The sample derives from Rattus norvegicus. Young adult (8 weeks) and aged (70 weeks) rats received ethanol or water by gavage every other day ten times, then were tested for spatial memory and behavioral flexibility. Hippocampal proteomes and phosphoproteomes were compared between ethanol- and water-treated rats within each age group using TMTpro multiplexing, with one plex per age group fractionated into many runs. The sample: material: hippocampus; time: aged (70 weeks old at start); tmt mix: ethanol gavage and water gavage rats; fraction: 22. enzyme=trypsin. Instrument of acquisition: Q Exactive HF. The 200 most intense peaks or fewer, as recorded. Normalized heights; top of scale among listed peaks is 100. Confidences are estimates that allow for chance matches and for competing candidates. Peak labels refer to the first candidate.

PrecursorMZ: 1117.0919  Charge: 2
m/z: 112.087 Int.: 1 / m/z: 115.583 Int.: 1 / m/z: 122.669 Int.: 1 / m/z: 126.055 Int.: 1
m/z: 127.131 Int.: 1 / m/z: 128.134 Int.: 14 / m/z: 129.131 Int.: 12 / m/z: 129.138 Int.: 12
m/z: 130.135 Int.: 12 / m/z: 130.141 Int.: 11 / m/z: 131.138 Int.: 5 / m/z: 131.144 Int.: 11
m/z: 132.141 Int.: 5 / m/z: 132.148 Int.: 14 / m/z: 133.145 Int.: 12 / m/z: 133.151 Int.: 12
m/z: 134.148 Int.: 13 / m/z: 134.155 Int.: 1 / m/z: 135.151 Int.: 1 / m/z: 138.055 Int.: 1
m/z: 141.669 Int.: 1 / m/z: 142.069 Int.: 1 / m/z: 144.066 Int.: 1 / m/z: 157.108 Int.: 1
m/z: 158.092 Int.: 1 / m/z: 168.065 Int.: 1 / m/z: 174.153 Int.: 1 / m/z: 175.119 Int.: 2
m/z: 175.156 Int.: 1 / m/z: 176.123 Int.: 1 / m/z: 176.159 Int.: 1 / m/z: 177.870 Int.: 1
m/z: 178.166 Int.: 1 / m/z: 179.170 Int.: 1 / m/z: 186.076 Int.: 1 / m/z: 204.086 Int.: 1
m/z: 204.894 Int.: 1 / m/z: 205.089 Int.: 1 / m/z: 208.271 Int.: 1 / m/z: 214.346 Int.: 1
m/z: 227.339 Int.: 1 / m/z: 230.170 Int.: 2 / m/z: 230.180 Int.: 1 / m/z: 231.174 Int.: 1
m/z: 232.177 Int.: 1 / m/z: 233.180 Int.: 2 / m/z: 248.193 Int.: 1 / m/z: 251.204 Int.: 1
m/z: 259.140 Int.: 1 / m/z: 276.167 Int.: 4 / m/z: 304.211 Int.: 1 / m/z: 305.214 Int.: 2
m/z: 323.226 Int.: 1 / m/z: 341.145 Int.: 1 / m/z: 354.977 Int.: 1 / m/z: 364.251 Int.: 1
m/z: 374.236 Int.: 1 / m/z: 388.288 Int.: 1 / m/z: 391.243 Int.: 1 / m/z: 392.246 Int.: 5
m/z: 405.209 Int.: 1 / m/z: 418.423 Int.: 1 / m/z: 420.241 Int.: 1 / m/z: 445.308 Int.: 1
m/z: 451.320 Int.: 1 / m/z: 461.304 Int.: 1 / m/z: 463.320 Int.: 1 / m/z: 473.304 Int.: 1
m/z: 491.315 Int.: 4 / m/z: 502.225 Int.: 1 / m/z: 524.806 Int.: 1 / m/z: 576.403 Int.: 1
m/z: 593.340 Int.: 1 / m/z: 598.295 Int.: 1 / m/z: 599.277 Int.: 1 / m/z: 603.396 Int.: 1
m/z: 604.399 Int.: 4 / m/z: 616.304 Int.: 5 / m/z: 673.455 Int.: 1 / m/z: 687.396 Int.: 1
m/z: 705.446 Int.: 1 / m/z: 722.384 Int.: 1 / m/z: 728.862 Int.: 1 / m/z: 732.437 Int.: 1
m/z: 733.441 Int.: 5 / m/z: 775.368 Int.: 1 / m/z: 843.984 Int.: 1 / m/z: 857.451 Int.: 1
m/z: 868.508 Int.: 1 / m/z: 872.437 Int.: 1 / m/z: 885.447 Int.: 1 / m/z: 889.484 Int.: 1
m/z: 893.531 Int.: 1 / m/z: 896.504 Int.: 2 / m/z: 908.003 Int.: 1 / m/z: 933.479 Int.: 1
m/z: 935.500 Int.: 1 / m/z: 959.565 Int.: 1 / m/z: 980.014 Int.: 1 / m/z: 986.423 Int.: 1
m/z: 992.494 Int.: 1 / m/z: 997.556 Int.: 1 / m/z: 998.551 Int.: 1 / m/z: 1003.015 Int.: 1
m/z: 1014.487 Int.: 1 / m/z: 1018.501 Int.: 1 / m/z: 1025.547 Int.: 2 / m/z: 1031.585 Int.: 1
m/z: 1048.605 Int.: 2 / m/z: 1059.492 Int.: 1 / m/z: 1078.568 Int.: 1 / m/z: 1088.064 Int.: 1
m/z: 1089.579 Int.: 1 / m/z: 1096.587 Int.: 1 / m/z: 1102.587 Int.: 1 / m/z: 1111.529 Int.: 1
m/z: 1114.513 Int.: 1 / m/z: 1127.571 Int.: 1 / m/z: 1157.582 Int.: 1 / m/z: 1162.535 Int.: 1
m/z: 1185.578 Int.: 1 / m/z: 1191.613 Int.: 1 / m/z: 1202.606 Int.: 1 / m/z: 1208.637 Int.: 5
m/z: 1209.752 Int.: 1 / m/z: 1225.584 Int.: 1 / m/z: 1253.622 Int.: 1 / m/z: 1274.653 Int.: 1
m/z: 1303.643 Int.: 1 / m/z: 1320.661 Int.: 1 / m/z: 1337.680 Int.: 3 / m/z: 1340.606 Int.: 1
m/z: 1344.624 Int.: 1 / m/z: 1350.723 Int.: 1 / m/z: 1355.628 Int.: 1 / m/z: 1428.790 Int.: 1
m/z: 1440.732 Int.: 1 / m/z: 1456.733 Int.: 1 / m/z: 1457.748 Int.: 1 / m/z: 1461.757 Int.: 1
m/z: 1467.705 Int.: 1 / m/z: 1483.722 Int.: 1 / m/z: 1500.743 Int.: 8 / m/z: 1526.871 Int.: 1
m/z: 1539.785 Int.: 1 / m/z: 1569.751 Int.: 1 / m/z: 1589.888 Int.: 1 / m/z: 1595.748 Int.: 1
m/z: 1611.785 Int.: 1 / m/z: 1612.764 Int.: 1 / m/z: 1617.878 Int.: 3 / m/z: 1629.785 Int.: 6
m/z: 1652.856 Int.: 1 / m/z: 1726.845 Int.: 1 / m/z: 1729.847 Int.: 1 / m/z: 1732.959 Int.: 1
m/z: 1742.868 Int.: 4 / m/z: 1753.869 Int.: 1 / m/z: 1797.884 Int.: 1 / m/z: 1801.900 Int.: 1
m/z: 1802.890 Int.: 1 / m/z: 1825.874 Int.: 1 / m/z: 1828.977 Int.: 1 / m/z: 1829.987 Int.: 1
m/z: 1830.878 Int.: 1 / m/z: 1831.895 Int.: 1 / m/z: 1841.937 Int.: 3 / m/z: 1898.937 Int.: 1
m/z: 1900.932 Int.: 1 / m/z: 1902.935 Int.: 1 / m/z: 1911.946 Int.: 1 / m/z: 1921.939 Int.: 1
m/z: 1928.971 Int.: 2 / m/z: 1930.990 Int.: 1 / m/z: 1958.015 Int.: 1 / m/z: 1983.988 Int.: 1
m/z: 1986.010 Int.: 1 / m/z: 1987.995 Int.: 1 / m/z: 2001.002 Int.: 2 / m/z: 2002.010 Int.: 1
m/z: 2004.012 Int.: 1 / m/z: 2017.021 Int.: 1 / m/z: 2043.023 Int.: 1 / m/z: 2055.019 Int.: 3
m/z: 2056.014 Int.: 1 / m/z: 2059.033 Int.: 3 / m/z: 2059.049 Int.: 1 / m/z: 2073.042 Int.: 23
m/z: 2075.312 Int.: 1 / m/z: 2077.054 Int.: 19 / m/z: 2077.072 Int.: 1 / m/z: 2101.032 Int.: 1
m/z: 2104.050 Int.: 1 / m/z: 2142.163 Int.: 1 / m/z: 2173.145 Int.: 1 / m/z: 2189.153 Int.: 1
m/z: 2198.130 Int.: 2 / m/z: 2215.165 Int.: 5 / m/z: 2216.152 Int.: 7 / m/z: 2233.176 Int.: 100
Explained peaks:
| m/z | ion |
|---|---|
| 175.119 | y1 |
| 276.167 | y2 |
| 405.209 | y3 |
| 616.304 | y5 |
| 1048.605 | y6 |
| 524.806 | y6++ |
| 1208.637 | y7 |
| 1337.680 | y8 |
| 1500.743 | y9 |
| 1629.785 | y10 |
| 1742.868 | y11 |
| 1841.937 | y12 |
| 392.246 | b1 |
| 491.315 | b2 |
| 604.399 | b3 |
| 733.441 | b4 |
| 896.504 | b5 |
| 1025.547 | b6 |
| 1185.578 | b7 |
| 1617.878 | b8 |
| 1828.977 | b10 |
| 1958.015 | b11 |
| 2059.049 | b12 |
| 157.108 | y1-H2O |
| 158.092 | y1-NH3 |
| 259.140 | y2-NH3 |
| 502.225 | y4-NH3 |
| 598.295 | y5-H2O |
| 599.277 | y5-NH3 |
| 1031.585 | y6-NH3 |
| 1191.613 | y7-NH3 |
| 1320.661 | y8-NH3 |
| 1483.722 | y9-NH3 |
| 1611.785 | y10-H2O |
| 1612.764 | y10-NH3 |
| 473.304 | b2-H2O |
| 364.251 | a1 |
| 463.320 | a2 |
| 576.403 | a3 |
| 705.446 | a4 |
| 868.508 | a5 |
| 997.556 | a6 |
| 1157.582 | a7 |
| 1589.888 | a8 |
| 2233.176 | precursor |
| 341.145 | internal-PNE |
| 722.384 | internal-EC(cam)K(tmtpro) |
| 885.447 | internal-YEC(cam)K(tmtpro) |
| 112.087 | imm(R-NH3) |
| 305.214 | whole tag |
| 127.131 | reporter ion |
| 128.134 | reporter ion |
| 129.131 | reporter ion |
| 129.138 | reporter ion |
| 130.135 | reporter ion |
| 130.141 | reporter ion |
| 131.138 | reporter ion |
| 131.144 | reporter ion |
| 132.141 | reporter ion |
| 132.148 | reporter ion |
| 133.145 | reporter ion |
| 133.151 | reporter ion |
| 134.148 | reporter ion |
| 134.155 | reporter ion |
| 135.151 | reporter ion |
| 176.123 | y1 isotope |
| 998.551 | a6 isotope |
| 1829.987 | b10 isotope |
Proposed peptide: (tmtpro)-SVIEYEC(cam)K(tmtpro)PNETR
Match confidence: 99%
Other contenders: none
Modifications: a TMTpro tag on the N-terminus, carbamidomethylation on C7 and a TMTpro tag on K8
Elemental formula: C84[13C]14H159N21[15N]4O31S
Monoisotopic mass: 2232.1706 Da
Precursor mass error: -0.6 ppm
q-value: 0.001
Precursor neutral mass: 2232.169 Da